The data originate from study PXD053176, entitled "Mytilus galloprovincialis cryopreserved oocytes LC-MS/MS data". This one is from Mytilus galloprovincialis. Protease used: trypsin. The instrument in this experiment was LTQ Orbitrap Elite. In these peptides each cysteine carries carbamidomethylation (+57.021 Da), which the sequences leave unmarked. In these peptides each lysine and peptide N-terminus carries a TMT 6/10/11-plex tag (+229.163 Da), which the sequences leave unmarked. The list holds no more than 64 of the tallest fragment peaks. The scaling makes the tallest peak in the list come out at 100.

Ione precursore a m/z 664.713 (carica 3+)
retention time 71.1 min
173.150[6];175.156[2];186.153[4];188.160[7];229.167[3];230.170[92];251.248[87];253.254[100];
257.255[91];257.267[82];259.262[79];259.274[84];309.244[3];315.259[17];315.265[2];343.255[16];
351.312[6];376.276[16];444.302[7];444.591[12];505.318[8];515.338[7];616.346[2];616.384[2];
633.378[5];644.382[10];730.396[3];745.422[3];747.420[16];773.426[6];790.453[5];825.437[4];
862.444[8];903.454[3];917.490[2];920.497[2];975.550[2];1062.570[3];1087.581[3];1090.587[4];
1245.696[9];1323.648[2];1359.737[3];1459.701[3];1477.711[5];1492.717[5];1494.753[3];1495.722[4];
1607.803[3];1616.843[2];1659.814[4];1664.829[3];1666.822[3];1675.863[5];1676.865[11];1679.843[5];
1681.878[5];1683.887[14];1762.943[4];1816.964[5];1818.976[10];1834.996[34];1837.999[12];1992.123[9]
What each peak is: 230.170 is tag ion, 315.259 is a1, 343.255 is b1, 376.276 is y1, 444.302 is b2, 505.318 is y2, 515.338 is b3, 616.346 is y3-NH3, 616.384 is a4, 633.378 is y3, 644.382 is b4, 730.396 is y4-NH3, 747.420 is y4, 773.426 is b5, 825.437 is y10^2, 862.444 is y5, 1616.843 is b10, 1992.123 is prec
Assignment: LTAEEKDNQEK
ID confidence: 0.90
Modified residues: only the fixed ones | Chemical formula: C77[13C]12H149N18[15N]3O29 | Calculated mass: 1991.1144 Da | Matched intensity: 23% | Backbone bonds with an ion: 10 of 10 | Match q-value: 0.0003 | Protein's organism: Mytilus galloprovincialis